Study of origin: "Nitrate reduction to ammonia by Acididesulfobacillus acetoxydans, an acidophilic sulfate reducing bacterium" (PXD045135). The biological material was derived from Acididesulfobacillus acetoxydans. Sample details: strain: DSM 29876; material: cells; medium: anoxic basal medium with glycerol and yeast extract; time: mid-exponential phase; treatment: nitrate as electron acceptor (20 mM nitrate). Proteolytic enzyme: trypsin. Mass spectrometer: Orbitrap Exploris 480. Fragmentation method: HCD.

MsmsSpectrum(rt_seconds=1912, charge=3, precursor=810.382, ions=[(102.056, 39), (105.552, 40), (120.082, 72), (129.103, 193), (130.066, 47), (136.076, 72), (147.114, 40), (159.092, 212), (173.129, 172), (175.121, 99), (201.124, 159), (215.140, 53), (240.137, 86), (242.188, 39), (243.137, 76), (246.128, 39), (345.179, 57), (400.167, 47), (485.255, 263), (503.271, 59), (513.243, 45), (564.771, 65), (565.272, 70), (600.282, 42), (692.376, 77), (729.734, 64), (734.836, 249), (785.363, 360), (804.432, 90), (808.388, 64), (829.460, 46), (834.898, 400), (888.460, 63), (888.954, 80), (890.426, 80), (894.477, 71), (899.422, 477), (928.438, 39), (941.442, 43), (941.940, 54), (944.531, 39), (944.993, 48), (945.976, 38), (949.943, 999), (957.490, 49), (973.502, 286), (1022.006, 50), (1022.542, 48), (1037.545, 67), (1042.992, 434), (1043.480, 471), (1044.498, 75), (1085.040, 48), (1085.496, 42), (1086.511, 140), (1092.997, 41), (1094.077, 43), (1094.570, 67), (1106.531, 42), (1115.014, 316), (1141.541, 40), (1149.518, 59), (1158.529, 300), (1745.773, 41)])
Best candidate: LSGSWTEVTPQDRGWEDFYR
Match confidence: 0.99
Modifications: none
Chemical formula: C109H153N29O35
Theoretical neutral mass: 2428.1084 Da
Share of listed intensity explained: 63%
Cleavages seen: 13 of 19
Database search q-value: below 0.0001
Protein: nitrate reductase (quinone) (DEACI_1355, A0A8S0WF62)
Residues: 21-40
Precursor neutral mass: 2428.124 Da
Peak labels:
* 102.056 = imm(E)
* 120.082 = imm(F)
* 136.076 = imm(Y)
* 159.092 = imm(W)
* 173.129 = a2
* 175.121 = y1
* 201.124 = b2
* 240.137 = b3-H2O
* 345.179 = b4
* 485.255 = y3
* 564.771 = y8(2+)
* 565.272 = y8(2+) iso1
* 600.282 = y4
* 734.836 = y11(2+)
* 785.363 = y12(2+)
* 834.898 = y13(2+)
* 899.422 = y14(2+)
* 949.943 = y15(2+)
* 1042.992 = y16(2+)
* 1086.511 = y17(2+)
* 1115.014 = y18(2+)
* 1149.518 = y19-H2O(2+)
* 1158.529 = y19(2+)